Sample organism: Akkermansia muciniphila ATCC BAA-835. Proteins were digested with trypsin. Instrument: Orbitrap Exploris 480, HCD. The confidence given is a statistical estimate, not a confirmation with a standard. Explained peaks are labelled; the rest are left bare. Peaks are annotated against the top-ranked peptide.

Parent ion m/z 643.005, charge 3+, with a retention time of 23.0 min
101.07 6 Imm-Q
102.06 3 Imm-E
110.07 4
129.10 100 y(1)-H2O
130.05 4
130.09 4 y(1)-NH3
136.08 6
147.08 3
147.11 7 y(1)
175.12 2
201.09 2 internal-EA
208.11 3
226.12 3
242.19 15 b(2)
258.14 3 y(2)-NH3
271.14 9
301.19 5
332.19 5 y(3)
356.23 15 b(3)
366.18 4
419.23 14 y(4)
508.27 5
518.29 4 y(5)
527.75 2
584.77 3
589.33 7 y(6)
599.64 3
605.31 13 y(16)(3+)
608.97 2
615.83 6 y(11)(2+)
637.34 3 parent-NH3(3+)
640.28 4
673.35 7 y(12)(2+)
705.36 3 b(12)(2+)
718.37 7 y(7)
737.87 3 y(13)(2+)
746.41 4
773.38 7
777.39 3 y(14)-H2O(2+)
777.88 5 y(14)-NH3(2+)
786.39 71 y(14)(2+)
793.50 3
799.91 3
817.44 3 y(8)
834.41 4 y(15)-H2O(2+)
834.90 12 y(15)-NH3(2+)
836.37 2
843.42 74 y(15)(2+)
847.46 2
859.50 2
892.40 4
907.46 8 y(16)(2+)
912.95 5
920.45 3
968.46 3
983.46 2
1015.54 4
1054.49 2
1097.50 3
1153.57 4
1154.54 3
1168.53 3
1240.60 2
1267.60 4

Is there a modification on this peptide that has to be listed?
No.

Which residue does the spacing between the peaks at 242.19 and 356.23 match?
That is a gap of 114.04, so it matches asparagine (N) (residue mass 114.04).

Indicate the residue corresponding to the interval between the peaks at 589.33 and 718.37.
The gap is 129.04, which matches glutamate (E), residue mass 129.04.

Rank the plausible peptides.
{"IKNPEDRAWVEAVSGQK": 0.98}